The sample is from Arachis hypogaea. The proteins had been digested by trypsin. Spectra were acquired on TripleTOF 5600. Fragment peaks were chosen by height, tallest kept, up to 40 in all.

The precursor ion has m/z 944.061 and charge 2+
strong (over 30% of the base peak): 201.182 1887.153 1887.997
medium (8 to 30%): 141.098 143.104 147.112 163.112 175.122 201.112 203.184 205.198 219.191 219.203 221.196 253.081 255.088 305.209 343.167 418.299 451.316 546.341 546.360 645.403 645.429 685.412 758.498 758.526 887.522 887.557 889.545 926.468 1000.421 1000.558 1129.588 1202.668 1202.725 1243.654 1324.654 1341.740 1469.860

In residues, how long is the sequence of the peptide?
A total of 11 residues.

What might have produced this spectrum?
1) [iTRAQ8plex]-IQVLELSDFSK[iTRAQ8plex]: 99%

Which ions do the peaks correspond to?
- 305.209: tag ion
- 418.299: b1+
- 451.316: y1+
- 546.360: b2+
- 645.429: b3+
- 685.412: y3+
- 758.498: b4+
- 887.557: b5+
- 1000.558: y6+
- 1129.588: y7+
- 1341.740: y9+

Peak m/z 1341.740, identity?
The signal at m/z 1341.740 is annotated y9+: the last 9 residues (VLELSDFSK), charge 1+.

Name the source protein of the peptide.
Uncharacterized protein (Ahy_B04g072143, A0A444ZMH6), residues 429 to 439; number of other genes with the same peptide: 4.

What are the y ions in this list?
y1, y3, y6, y7 and y9.

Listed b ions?
b1, b2, b3, b4 and b5.